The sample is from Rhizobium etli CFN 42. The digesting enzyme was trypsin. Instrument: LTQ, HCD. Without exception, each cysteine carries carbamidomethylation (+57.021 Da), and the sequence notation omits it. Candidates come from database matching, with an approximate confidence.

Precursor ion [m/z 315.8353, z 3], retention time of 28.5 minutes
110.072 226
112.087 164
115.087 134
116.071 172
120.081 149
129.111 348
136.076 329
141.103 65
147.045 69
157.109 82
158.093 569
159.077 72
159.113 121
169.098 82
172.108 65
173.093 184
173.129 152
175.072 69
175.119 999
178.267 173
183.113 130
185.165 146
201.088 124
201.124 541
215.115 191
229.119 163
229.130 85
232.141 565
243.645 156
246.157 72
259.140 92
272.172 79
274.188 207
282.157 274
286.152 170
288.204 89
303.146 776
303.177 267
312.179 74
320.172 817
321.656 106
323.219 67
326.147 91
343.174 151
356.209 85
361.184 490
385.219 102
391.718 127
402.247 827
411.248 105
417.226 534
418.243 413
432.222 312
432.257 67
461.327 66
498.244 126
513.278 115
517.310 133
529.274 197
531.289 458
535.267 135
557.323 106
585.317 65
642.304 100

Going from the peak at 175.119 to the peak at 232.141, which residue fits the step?
Taking the difference yields 57.022, in agreement with glycine (G), residue mass 57.021.

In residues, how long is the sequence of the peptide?
Peptide length = 8 residues.

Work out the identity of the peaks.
{"175.12": "y1 +R", "232.14": "y2 +G", "361.18": "y3 +E", "432.22": "y4 +A", "529.27": "y5 +P", "391.72": "y7(2+) +RP", "320.17": "b2 +YR", "417.23": "b3 +P", "585.32": "b5 +PA", "157.11": "y1-18", "158.09": "y1-17", "215.12": "y2-17", "343.17": "y3-18", "303.15": "b2-17", "557.32": "a5", "141.10": "internal PA-28", "169.10": "internal PA", "173.09": "internal AE-28", "201.09": "internal AE", "112.09": "immonium R-17", "136.08": "immonium Y"}

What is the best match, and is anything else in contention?
YRPPAEGR - almost certain

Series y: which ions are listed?
y1, y2, y3, y4, y5 and y7.

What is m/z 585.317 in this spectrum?
m/z 585.317 = b5; the first 5 residues (YRPPA), charge 1+.

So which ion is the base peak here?
m/z 175.119: y1, the last residue (R), charge 1+.

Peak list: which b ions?
b2, b3 and b5.